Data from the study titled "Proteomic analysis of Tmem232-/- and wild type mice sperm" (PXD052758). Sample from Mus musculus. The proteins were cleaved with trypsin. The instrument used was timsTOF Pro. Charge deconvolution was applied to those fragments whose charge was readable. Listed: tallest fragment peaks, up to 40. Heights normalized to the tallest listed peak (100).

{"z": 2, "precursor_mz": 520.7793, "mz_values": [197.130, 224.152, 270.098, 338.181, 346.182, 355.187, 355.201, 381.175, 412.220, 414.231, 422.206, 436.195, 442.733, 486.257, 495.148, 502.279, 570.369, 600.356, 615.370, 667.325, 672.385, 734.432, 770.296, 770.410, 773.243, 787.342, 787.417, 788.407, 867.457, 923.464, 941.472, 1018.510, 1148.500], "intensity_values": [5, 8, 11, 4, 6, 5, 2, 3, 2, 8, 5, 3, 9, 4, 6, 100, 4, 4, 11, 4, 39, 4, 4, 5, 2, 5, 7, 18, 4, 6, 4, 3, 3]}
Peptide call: VGPDGIPVMR
Chance of being right: 0.99
Not ruled out: nothing close
Mods: none
Calculated mass: 1039.5485 Da
Matched intensity: 60%
Backbone bonds with an ion: 6 of 9
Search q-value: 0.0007
Termini: one end was not made by the enzyme
Fragment matches:
* 502.279 = y4
* 615.370 = y5
* 672.385 = y6
* 787.417 = y7
* 442.733 = y8^2
* 941.472 = y9
* 867.457 = y8-NH3
* 923.464 = y9-H2O
* 197.130 = int. PV